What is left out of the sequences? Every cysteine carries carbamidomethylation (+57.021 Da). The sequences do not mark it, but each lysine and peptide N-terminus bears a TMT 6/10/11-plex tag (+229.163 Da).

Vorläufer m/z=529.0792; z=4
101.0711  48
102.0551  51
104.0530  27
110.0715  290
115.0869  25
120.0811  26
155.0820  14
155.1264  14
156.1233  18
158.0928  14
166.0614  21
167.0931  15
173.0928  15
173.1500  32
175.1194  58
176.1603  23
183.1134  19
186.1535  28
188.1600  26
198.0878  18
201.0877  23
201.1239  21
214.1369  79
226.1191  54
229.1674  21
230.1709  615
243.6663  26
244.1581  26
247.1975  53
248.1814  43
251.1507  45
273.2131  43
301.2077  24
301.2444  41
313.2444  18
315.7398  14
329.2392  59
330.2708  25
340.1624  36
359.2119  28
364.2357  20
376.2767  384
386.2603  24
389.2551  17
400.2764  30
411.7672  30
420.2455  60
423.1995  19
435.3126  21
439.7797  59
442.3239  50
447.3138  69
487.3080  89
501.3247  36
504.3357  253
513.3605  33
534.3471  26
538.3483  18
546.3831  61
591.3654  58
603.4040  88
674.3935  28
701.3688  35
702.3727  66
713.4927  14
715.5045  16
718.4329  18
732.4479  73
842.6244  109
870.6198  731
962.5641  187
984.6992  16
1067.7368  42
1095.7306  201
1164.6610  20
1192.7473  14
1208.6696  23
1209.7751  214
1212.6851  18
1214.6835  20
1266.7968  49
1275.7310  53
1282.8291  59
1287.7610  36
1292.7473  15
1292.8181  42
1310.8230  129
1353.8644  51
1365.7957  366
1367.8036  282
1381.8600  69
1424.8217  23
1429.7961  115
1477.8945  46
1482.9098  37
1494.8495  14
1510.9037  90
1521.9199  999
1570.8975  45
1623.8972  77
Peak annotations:
y1 +K 376.2767
y2 +Q 504.3357
y3 +V 603.4040
y4 +E 732.4479
b1 +V 329.2392
b2 +L 442.3239
b3 +A 513.3605
b4 +K 870.6198
b6 +PQ 1095.7306
b7 +N 1209.7751
b8 +T 1310.8230
b9 +A 1381.8600
b10 +E 1510.9037
y2-NH3 487.3080
y2-NH3++ 244.1581
b7-NH3 1192.7473
b8-H2O 1292.8181
a1 301.2444
a4 842.6244
a6 1067.7368
a8 1282.8291
a9 1353.8644
a10 1482.9098
PQN internal 340.1624
immonium Q 101.0711
immonium E 102.0551
intact tag 230.1709
Top hit: VLAKPQNTAEVQK, 99%
Chemical formula: C86[13C]12H168N21[15N]3O26
Calculated monoisotopic mass: 2112.2875 Da
Precursor error: +0.1 ppm
Matched intensity: 46%
From protein: Poliovirus receptor (PVR, P15151)
Position in protein: 141-153
Measured neutral mass: 2112.288 Da
Stretches of unproven order: P5-Q6

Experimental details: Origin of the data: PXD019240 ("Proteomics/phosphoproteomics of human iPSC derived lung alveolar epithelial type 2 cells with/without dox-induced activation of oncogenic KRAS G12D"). This one is from Homo sapiens. Conditions of this sample: strain: iPSC line with NKX2-1 GFP and SFTPC tdTomato reporters; material: iPSC-derived alveolar epithelial type 2 cells; genotype: doxycycline-inducible KRAS G12D in AAVS1; extract: whole proteome; tmt mix: doxycycline vs vehicle. The digesting enzyme was trypsin. Instrument = Q Exactive HF-X. The software merged each recognised isotope cluster into one peak at charge 1.